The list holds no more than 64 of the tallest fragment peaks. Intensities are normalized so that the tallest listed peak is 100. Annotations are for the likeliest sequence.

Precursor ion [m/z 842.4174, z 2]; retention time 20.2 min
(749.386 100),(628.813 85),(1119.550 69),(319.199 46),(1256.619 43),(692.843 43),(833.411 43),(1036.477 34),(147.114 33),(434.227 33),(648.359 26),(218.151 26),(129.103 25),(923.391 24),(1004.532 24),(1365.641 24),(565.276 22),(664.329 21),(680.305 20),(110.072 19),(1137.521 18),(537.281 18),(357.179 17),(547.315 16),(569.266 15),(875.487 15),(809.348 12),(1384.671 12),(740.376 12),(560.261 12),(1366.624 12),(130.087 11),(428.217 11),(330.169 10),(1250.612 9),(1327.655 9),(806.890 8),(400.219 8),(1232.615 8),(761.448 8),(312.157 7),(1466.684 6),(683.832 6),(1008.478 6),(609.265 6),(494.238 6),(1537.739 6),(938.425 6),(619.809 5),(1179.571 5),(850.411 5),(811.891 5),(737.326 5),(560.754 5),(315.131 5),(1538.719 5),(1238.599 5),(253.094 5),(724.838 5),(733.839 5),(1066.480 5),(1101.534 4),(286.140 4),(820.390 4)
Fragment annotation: immonium H at 110.07 | y1-H2O at 129.10 | y1-NH3 at 130.09 | y1 at 147.11 | y2 at 218.15 | int(HD) at 253.09 | int(DLG) at 286.14 | int(TLD-H2O) at 312.16 | y3 at 319.20 | int(TLD) at 330.17 | b4 at 357.18 | a5 at 400.22 | b5 at 428.22 | y4 at 434.23 | a6 at 537.28 | y5 at 547.32 | b11-H2O++ at 560.26 | b11-NH3++ at 560.75 | b6 at 565.28 | b11++ at 569.27 | y11-H2O++ at 619.81 | y11++ at 628.81 | y6 at 648.36 | y12++ at 664.33 | b7 at 680.31 | y13-H2O++ at 683.83 | y13++ at 692.84 | b14-H2O++ at 724.84 | b14++ at 733.84 | y14-H2O++ at 740.38 | y14++ at 749.39 | y7 at 761.45 | b8 at 809.35 | p-H2O++ at 833.41 | y8 at 875.49 | b9 at 923.39 | y9 at 1004.53 | a10 at 1008.48 | b10 at 1036.48 | y10 at 1119.55 | b11 at 1137.52 | y11-H2O at 1238.60 | b12 at 1250.61 | y11 at 1256.62 | y12 at 1327.66 | b13 at 1365.64 | y13 at 1384.67 | b14 at 1466.68
Best match: ADLGAHDENITLDTAK
How sure: firm, 99%
Also possible: none close
Elemental formula: C70H114N20O28; Calculated mass: 1682.8111 Da; Mass error: +5.4 ppm; Source protein: Phosphoribosylaminoimidazole-succinocarboxamide synthase (purC, A0A4P6HLR6); Measured neutral mass: 1682.820 Da

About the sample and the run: Peptides were produced with trypsin as the protease. Fragment spectra were generated by HCD and measured on Orbitrap Exploris 480.